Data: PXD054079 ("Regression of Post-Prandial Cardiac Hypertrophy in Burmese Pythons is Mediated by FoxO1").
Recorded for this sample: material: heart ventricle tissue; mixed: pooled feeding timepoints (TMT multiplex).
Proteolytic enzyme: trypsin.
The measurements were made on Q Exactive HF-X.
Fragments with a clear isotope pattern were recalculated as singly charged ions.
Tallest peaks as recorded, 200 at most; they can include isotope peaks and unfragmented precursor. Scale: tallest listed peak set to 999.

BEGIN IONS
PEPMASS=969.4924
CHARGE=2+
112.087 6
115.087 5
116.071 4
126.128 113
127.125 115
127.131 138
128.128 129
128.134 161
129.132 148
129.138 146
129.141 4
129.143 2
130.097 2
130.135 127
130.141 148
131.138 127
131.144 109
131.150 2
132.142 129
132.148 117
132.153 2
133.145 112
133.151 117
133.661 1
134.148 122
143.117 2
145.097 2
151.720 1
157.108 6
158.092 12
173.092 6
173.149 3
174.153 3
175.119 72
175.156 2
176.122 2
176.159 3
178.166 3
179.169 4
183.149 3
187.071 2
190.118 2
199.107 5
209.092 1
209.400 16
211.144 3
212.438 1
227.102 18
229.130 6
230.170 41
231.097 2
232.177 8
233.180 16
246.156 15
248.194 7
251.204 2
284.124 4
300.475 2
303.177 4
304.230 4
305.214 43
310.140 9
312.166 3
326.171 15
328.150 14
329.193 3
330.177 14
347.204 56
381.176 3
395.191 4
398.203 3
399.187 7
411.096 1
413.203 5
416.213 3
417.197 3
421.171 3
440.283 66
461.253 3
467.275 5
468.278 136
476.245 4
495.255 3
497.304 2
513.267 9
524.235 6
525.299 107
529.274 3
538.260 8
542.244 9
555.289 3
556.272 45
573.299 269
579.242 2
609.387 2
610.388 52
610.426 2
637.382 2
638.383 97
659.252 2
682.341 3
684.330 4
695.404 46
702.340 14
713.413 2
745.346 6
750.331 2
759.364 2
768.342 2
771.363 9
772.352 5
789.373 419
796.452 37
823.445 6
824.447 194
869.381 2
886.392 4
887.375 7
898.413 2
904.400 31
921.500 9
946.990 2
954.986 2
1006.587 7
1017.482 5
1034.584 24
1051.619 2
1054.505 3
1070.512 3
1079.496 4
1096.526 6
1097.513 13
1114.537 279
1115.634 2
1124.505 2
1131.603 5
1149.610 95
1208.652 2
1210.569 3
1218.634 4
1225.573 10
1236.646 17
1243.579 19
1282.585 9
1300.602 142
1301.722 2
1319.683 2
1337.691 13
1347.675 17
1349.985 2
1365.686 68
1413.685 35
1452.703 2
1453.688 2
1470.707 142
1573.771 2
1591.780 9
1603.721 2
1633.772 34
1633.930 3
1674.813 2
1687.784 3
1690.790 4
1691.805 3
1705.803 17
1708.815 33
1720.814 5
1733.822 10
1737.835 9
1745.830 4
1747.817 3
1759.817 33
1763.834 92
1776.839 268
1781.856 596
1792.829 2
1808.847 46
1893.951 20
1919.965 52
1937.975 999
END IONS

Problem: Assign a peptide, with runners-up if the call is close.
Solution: [TMTpro]-YGIGEPLDSEPETAR
Estimated confidence: very high, 99%

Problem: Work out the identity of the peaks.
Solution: parent = 1937.975 | y7 = 789.373 | y10 = 1114.537 | y5 = 573.299 | b5 = 824.447 | reporter ion = 128.134 | reporter ion = 129.132 | reporter ion = 130.141 | reporter ion = 129.138 | y12 = 1300.602 | y14 = 1470.707 | reporter ion = 127.131 | b1 = 468.278 | reporter ion = 128.128 | reporter ion = 132.142 | reporter ion = 131.138 | reporter ion = 130.135 | reporter ion = 134.148 | reporter ion = 133.151 | reporter ion = 132.148 | reporter ion = 127.125 | reporter ion = 126.128 | reporter ion = 133.145 | reporter ion = 131.144 | b2 = 525.299 | b3 = 638.383 | b8 = 1149.610 | y1 = 175.119 | b10 = 1365.686 | a1 = 440.283 | y3 = 347.204 | a3 = 610.388 | b4 = 695.404 | y5-NH3 = 556.272 | tag ion = 305.214 | a5 = 796.452 | y13 = 1413.685 | y8 = 904.400 | b7 = 1034.584 | y11 = 1243.579 | internal EP = 227.102 | b9 = 1236.646 | b10-H2O = 1347.675 | internal PLD = 326.171 | y2 = 246.156 | internal PET = 328.150 | y6 = 702.340 | y3-NH3 = 330.177 | a10 = 1337.691 | y10-NH3 = 1097.513 | y1-NH3 = 158.092 | y11-H2O = 1225.573 | y12-H2O = 1282.585 | b12 = 1591.780 | internal PLDSE = 542.244 | b6 = 921.500 | internal PET-H2O = 310.140 | y7-H2O = 771.363 | a7 = 1006.587 | y8-NH3 = 887.375 | internal PETA = 399.187 | y10-H2O = 1096.526 | y2-NH3 = 229.130 | y1-H2O = 157.108 | Imm-R-NH3 = 112.087 | internal TA = 173.092 | internal EP-CO = 199.107 | b8-H2O = 1131.603 | y7-NH3 = 772.352 | y9 = 1017.482 | internal PLDS = 413.203 | y7++ = 395.191 | reporter ion = 129.141 | y6-H2O = 684.330 | b9-H2O = 1218.634 | y4 = 476.245 | internal GEP = 284.124 | y8-H2O = 886.392 | y5-H2O = 555.289 | internal PL-CO = 183.149 | y3-H2O = 329.193 | internal PL = 211.144 | y14-H2O = 1452.703 | a2 = 497.304 | internal TA-CO = 145.097 | a9 = 1208.652 | reporter ion = 129.143 | y14-NH3 = 1453.688 | y1 13C = 176.122 | b12-H2O = 1573.771 | internal ET = 231.097 | internal GE = 187.071 | reporter ion = 132.153 | reporter ion = 131.150 | b13-H2O = 1674.813 | internal EP-H2O = 209.092

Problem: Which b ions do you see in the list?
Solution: b1, b2, b3, b4, b5, b6, b7, b8, b9, b10 and b12.